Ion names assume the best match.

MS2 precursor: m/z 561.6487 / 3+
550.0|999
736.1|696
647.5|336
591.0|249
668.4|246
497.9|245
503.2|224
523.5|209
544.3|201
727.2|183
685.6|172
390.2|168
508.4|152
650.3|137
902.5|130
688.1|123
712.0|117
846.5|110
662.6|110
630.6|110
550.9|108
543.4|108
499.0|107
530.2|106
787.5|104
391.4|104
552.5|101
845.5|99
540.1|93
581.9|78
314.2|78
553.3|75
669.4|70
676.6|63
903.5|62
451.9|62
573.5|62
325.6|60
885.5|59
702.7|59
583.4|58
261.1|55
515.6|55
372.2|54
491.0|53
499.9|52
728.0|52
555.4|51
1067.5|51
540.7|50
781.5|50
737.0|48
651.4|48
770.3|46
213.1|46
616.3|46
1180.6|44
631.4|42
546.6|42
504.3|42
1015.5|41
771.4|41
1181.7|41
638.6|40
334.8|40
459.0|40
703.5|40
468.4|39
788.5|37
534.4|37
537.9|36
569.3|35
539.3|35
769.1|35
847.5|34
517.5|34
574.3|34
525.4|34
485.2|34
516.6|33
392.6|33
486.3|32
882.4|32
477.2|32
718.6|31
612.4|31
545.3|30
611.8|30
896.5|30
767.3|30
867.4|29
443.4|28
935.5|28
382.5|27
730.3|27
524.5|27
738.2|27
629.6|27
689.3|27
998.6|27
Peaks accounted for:
261.1  y2 +NK
390.2  y3 +E
503.2  y4 +L
730.3  y6 +NL
787.5  y7 +G
902.5  y8 +D
451.9  y8(2+)
1015.5  y9 +L
508.4  y9(2+)
685.6  y13(2+)
736.1  y14(2+) +T
213.1  b2 +VI
314.2  b3 +T
569.3  b6 +PGT
668.4  b7 +V
781.5  b8 +L
896.5  b9 +D
1067.5  b11 +GN
1180.6  b12 +L
591.0  b12(2+)
647.5  b13(2+) +L
712.0  b14(2+) +E
372.2  y3-H2O
650.3  b7-H2O
504.3  y4 isotope
651.4  b7-H2O isotope
669.4  b7 isotope
788.5  y7 isotope
903.5  y8 isotope
1181.7  b12 isotope
Suggested sequence: VITPGTVLDGNLLENK (0.99)
PTMs: none; Theoretical neutral mass: 1681.9251 Da; Error: -0.5 ppm; Explained intensity: 41%; Cleavages seen: 11 of 15; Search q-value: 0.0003; Organism: Clostridioides difficile; Neutral mass: 1681.924 Da; Stretches of unproven order: V1-I2, P4-T6, N15-K16

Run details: The sample was taken from Clostridioides difficile 630. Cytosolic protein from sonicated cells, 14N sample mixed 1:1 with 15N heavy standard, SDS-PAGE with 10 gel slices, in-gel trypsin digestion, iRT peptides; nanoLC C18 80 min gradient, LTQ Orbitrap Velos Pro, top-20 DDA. Sample details: strain: 630Δerm; material: cells; extract: cytosolic protein fraction; medium: brain heart infusion (BHI) complex medium; time: late exponential phase; internal standard: 15N-labelled cells grown on 15N-CDCM. Proteolytic enzyme: trypsin. Measured on LTQ Orbitrap Velos (CID). Fragment m/z values are accurate only to about 0.5.